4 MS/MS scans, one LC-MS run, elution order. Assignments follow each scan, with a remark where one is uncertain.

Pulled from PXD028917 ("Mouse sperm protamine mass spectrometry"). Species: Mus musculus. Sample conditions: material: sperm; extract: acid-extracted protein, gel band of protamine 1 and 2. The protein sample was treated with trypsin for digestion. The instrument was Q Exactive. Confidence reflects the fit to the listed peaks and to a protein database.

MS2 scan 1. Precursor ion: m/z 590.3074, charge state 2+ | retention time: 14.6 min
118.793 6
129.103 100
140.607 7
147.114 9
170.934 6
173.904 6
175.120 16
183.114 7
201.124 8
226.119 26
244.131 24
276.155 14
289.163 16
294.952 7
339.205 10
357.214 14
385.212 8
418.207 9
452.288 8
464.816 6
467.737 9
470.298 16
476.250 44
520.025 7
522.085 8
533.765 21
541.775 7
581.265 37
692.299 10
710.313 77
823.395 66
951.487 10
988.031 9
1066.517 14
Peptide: IDKIEYENR (prob. 99%)
Explained intensity: 64%; Cleavages seen: 8 of 8; Order not fixed by the main ion series: none
Peak assignments:
175.120	y1
201.124	a2
244.131	DK internal
289.163	y2
339.205	b3-H2O
357.214	b3
418.207	y3
452.288	b4-H2O
467.737	y7-NH3^2
470.298	b4
476.250	y7^2
533.765	y8^2
581.265	y4
692.299	y5-H2O
710.313	y5
823.395	y6
951.487	y7
1066.517	y8

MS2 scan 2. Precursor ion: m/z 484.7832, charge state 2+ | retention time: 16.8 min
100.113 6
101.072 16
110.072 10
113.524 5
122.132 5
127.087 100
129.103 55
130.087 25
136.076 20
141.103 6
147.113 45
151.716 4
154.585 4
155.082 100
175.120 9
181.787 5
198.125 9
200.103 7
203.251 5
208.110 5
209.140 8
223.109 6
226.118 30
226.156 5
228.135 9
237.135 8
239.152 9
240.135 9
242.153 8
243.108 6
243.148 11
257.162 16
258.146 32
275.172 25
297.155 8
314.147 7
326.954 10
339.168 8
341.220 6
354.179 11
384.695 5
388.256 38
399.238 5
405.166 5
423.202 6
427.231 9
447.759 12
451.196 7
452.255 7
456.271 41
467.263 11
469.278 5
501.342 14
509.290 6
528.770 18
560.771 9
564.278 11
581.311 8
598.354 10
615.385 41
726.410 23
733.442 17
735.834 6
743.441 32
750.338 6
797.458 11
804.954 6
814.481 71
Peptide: PGAQRRQR (prob. 25%)
Peak assignments:
101.072	Imm-Q
127.087	a2
155.082	b2
175.120	y1
198.125	a3
200.103	AQ internal
208.110	b3-H2O
226.118	b3
354.179	b4
598.354	y4-NH3
615.385	y4
726.410	y5-NH3
743.441	y5
797.458	y6-NH3
814.481	y6

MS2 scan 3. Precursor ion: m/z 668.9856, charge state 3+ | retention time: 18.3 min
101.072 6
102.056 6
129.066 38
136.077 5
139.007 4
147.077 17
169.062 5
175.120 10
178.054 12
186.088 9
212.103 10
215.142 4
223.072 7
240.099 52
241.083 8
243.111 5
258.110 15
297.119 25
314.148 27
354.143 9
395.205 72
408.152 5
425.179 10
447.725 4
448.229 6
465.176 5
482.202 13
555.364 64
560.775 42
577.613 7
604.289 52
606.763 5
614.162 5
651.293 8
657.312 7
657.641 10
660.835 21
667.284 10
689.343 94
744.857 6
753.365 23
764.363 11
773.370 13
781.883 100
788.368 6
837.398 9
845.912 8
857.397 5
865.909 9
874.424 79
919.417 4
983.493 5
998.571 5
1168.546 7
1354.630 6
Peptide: unidentified

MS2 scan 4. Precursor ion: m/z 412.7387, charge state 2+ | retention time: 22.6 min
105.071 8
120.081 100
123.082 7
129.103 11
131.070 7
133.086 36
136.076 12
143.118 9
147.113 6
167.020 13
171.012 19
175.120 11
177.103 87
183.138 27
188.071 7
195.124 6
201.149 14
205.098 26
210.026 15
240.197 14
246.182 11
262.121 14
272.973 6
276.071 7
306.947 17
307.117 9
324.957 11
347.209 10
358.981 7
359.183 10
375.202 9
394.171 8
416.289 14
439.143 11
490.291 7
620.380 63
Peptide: GFGFGLVK (prob. 75%)
Peak assignments:
120.081	Imm-F
129.103	y1-H2O
147.113	y1
177.103	a2
205.098	b2
246.182	y2
262.121	b3
375.202	GFGL internal
416.289	y4
620.380	y6